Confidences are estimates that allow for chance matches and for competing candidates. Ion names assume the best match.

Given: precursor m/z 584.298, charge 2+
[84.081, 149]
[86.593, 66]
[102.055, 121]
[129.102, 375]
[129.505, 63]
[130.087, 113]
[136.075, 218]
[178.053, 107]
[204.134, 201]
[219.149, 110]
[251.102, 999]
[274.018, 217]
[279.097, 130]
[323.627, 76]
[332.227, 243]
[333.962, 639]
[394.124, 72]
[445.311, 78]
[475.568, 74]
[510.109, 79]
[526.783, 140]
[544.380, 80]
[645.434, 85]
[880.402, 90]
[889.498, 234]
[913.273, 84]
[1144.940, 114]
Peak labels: 332.23: y2 +K(+57.02)K, 445.31: y3 +I, 544.38: y4 +V, 645.43: y5 +T, 889.50: y7 +DE, 526.78: y8(2+) +Y, 279.10: b2 +DY, 394.12: b3 +D, 129.10: y1-18, 130.09: y1-17, 251.10: a2, 84.08: imm. K-17, 102.06: imm. E, 136.08: imm. Y
Best match: DYDETVIK(+57.02)K
Est. probability: 70%
Other candidates: another sequence or form, probability 30%
Observed mass: 1166.581 Da

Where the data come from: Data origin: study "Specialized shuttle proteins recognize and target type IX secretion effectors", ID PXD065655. Source organism: Flavobacterium johnsoniae. Experimental condition: strain: CJ1827 (streptomycin-resistant derivative of ATCC 17061); material: cell lysate; medium: Casitone Yeast Extract (CYE); extract: anti-GFP co-immunoprecipitation after DSSO cross-linking. The proteins underwent trypsin digestion. For these measurements the instrument was Q Exactive Plus. Fragment peaks have been charge-reduced to 1+ wherever their charge could be determined.